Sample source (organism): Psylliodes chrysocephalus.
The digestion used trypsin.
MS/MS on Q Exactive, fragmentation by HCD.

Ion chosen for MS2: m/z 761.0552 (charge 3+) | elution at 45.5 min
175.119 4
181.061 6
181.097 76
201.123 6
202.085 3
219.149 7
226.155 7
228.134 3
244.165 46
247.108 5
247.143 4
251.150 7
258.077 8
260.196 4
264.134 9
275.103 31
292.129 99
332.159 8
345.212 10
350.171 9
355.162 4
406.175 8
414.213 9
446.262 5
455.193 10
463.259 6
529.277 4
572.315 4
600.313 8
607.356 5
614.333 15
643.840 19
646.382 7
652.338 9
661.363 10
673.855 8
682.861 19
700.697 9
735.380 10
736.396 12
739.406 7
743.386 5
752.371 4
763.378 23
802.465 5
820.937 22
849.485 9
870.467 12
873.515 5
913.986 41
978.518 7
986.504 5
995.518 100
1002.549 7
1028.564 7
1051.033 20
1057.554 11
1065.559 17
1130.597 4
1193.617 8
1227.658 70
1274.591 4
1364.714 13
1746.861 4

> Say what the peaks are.
int SL (201.123) | y2-H2O (226.155) | int AGV (228.134) | y2 (244.165) | int LH (251.150) | a2 (264.134) | b2-NH3 (275.103) | b2 (292.129) | int YSV-H2O (332.159) | y3 (345.212) | int YSV (350.171) | int PQE (355.162) | int YLH (414.213) | y4 (446.262) | b3 (455.193) | y12 2+ (614.333) | y6 (646.382) | y13-H2O 2+ (673.855) | y13 2+ (682.861) | y14 2+ (739.406) | y8 (802.465) | y15 2+ (820.937) | y16 2+ (870.467) | y9 (873.515) | y17 2+ (913.986) | y18-H2O 2+ (986.504) | y18 2+ (995.518) | y10 (1002.549) | y19-NH3 2+ (1051.033) | y11 (1130.597) | y12 (1227.658) | y13 (1364.714)

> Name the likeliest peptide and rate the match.
* YQYSVYLHPQEAGVSLTTPK (confident)